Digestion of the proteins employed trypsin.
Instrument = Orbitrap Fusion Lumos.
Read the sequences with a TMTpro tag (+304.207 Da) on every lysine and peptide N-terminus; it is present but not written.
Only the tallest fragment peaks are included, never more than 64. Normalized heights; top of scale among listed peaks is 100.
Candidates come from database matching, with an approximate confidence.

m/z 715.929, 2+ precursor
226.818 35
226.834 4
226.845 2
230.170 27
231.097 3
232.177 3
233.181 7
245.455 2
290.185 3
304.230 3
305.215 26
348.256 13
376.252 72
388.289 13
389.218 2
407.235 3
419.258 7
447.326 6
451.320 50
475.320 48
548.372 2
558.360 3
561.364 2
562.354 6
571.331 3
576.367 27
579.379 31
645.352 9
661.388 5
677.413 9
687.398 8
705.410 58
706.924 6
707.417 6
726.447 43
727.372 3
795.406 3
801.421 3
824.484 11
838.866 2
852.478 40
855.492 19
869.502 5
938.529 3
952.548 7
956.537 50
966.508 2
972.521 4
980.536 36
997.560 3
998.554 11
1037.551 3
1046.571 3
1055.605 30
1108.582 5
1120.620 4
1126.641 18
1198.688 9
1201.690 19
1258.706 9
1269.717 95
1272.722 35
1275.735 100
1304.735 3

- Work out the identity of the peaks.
  b1 = 376.252; b4 = 705.410; y1 = 451.320; y5 = 956.537; b2 = 475.320; y3 = 726.447; b5 = 852.478; b6 = 980.536; y2 = 579.379; y6 = 1055.605; b3 = 576.367; whole tag = 305.215; y4 = 855.492; a1 = 348.256; a5 = 824.484; a4 = 677.413; b4-H2O = 687.398; a6 = 952.548; precursor-NH3^2 = 707.417; a2 = 447.326; precursor-H2O^2 = 706.924; y2-NH3 = 562.354; y5-H2O = 938.529; b3-H2O = 558.360; internal TE = 231.097; a3 = 548.372; y2-H2O = 561.364

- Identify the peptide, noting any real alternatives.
  AVTEFQK
Certainty: near certain

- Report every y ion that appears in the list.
  y1, y2, y3, y4, y5 and y6.